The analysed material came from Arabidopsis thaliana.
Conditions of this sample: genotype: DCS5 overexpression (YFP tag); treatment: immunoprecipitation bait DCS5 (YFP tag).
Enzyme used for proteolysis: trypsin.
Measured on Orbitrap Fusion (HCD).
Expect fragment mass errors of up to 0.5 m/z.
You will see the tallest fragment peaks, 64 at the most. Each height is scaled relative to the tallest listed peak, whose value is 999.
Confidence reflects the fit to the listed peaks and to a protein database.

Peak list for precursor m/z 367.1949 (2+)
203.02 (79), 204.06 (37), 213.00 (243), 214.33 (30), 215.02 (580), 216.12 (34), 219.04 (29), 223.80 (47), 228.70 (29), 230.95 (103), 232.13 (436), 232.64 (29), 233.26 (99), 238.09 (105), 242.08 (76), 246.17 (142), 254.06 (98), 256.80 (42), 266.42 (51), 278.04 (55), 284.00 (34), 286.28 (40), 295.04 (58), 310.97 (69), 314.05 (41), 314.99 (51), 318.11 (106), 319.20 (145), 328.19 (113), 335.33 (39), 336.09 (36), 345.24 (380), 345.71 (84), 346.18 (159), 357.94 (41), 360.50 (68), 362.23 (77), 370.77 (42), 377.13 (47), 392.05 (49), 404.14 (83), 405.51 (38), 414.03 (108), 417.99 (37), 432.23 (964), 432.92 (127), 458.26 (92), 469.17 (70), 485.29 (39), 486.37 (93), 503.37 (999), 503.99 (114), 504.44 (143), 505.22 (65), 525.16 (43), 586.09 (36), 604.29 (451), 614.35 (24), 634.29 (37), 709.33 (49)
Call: ETASLGR [very strong, 99%]
Modified residues: none
Molecular formula: C29H52N10O12
Error: -1.9 ppm
Explained intensity: 50%
Bonds covered: 5 of 6
Observed mass: 732.375 Da
Interpreted peaks: 232.13: y2, 345.24: y3, 432.23: y4, 503.37: y5, 604.29: y6, 230.95: b2, 328.19: y3-NH3, 485.29: y5-H2O, 213.00: b2-H2O, 203.02: a2